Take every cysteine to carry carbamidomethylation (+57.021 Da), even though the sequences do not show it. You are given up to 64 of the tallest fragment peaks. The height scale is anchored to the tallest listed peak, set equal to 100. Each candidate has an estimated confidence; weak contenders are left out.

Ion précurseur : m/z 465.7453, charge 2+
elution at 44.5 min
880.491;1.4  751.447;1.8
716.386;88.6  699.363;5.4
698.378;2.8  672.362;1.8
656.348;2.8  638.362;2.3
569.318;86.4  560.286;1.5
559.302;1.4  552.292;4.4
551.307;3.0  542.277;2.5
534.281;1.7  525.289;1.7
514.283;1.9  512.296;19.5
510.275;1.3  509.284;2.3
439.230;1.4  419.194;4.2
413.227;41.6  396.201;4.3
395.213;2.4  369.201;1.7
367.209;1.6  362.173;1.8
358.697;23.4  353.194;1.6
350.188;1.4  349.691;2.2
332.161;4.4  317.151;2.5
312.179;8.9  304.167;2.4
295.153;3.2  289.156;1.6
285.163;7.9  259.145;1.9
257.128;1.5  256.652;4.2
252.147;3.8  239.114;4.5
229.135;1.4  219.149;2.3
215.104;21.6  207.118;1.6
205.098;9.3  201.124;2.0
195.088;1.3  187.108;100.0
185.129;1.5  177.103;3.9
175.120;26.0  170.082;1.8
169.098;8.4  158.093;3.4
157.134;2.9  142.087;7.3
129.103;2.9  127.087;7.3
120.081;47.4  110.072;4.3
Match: DVFGVTHR - secure
Monoisotopic mass: 929.4719 Da; Error: +4.4 ppm; Matched intensity: 86%; Bond coverage: 6 of 7; Order not fixed by the main ion series: D1-V2
Labelled peaks:
* 110.072 = H immonium
* 120.081 = F immonium
* 158.093 = y1-NH3
* 175.120 = y1
* 177.103 = internal FG-CO
* 187.108 = a2
* 201.124 = internal VT
* 205.098 = internal FG
* 215.104 = b2
* 239.114 = internal TH
* 256.652 = y4^2
* 285.163 = y5^2
* 295.153 = y2-NH3
* 304.167 = internal VFG
* 312.179 = y2
* 349.691 = y6-H2O^2
* 358.697 = y6^2
* 362.173 = b3
* 395.213 = y3-H2O
* 396.201 = y3-NH3
* 413.227 = y3
* 419.194 = b4
* 512.296 = y4
* 551.307 = y5-H2O
* 552.292 = y5-NH3
* 569.318 = y5
* 698.378 = y6-H2O
* 699.363 = y6-NH3
* 716.386 = y6

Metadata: The sample was sourced from Homo sapiens. The technique used to fragment the peptides was HCD.